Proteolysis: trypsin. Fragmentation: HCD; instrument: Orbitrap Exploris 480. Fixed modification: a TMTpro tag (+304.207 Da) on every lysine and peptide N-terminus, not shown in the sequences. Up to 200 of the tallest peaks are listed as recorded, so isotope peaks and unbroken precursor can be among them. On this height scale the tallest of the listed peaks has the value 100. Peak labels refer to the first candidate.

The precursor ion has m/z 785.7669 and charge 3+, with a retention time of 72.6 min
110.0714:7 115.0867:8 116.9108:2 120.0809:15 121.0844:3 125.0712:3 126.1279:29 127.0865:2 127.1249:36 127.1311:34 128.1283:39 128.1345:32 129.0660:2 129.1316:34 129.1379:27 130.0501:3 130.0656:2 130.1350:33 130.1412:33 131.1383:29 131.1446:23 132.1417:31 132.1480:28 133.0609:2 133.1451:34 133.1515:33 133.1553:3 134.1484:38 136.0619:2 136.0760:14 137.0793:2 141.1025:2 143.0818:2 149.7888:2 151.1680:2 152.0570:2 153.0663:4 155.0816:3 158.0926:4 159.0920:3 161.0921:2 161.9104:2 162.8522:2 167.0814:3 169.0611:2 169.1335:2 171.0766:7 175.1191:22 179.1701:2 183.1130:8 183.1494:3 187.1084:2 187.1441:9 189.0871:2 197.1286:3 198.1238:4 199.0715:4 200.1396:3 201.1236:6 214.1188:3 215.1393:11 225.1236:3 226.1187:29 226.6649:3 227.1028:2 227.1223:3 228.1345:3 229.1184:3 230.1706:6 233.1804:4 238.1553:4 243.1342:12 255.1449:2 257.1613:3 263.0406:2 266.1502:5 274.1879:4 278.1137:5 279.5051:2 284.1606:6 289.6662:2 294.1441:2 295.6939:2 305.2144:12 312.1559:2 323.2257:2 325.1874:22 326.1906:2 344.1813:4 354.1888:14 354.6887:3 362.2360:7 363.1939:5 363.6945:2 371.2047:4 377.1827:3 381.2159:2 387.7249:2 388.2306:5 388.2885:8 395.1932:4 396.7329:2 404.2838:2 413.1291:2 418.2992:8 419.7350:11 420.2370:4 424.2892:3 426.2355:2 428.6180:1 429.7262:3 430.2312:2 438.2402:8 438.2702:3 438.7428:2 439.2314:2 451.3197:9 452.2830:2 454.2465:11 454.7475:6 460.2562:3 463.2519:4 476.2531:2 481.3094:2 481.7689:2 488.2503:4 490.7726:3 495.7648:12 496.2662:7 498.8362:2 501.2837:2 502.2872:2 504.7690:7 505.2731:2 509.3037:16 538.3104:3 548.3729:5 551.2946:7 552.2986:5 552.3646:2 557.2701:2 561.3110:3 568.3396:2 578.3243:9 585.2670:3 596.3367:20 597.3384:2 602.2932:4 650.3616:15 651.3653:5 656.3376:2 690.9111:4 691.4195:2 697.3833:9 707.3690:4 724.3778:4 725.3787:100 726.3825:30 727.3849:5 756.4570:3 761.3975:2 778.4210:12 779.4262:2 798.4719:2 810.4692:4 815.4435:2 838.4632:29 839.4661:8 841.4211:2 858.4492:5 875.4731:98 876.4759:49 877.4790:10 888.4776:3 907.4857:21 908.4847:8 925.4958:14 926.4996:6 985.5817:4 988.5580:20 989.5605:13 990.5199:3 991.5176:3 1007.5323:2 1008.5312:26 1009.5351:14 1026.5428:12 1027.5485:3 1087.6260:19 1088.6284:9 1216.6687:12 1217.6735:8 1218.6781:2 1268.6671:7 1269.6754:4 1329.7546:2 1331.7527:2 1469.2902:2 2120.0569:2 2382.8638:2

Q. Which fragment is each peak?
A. 175.1191 y1, 274.1879 y2, 388.2306 y3, 551.2946 y4, 650.3616 y5, 778.4210 y6, 875.4731 y7, 438.2402 y7(2+), 988.5580 y8, 1087.6260 y9, 1216.6687 y10, 1329.7546 y11, 362.2360 b1, 509.3037 b2, 596.3367 b3, 725.3787 b4, 838.4632 b5, 925.4958 b6, 1026.5428 b7, 1268.6671 b9, 158.0926 y1-NH3, 257.1613 y2-NH3, 371.2047 y3-NH3, 761.3975 y6-NH3, 858.4492 y7-NH3, 429.7262 y7-NH3(2+), 578.3243 b3-H2O, 707.3690 b4-H2O, 907.4857 b6-H2O, 1008.5312 b7-H2O, 481.3094 a2, 568.3396 a3, 697.3833 a4, 810.4692 a5, 161.0921 int. ST-CO, 171.0766 int. ST-H2O, 183.1130 int. LS-H2O, 187.1441 int. TL-CO, 189.0871 int. ST, 197.1286 int. TL-H2O, 198.1238 int. PQ-CO, 200.1396 int. QV-CO, 201.1236 int. LS, 214.1188 int. NV, 215.1393 int. TL, 225.1236 int. EL-H2O, 226.1187 int. PQ, 228.1345 int. QV, 229.1184 int. EV, 243.1342 int. EL, 278.1137 int. YN, 325.1874 int. PQV, 344.1813 int. TLE, 377.1827 int. VYN, 438.2702 int. VLPQ, 476.2531 int. VYNV, 488.2503 int. PQVY, 602.2932 int. PQVYN, 120.0809 imm(F), 136.0760 imm(Y), 305.2144 whole tag, 126.1279 tag reporter, 127.1249 tag reporter, 127.1311 tag reporter, 128.1283 tag reporter, 128.1345 tag reporter, 129.1316 tag reporter, 129.1379 tag reporter, 130.1350 tag reporter, 130.1412 tag reporter, 131.1383 tag reporter, 131.1446 tag reporter, 132.1417 tag reporter, 132.1480 tag reporter, 133.1451 tag reporter, 133.1515 tag reporter, 133.1553 tag reporter, 134.1484 tag reporter, 121.0844 imm(F) M+1, 137.0793 imm(Y) M+1, 227.1223 int. PQ M+1, 326.1906 int. PQV M+1, 430.2312 y7-NH3(2+) M+1, 438.7428 y7(2+) M+1, 552.2986 y4 M+1, 597.3384 b3 M+1, 651.3653 y5 M+1, 726.3825 b4 M+1, 727.3849 b4 M+2, 779.4262 y6 M+1, 839.4661 b5 M+1, 876.4759 y7 M+1, 877.4790 y7 M+2, 908.4847 b6-H2O M+1, 926.4996 b6 M+1, 989.5605 y8 M+1, 1009.5351 b7-H2O M+1, 1027.5485 b7 M+1, 1088.6284 y9 M+1, 1217.6735 y10 M+1, 1218.6781 y10 M+2, 1269.6754 b9 M+1

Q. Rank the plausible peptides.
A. GFSELSTLEVLPQVYNVR
Estimated probability: 99%
Other candidates: n/a

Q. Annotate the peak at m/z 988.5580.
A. That's y8 at m/z 988.5580, in other words the last 8 residues (LPQVYNVR), charge 1+.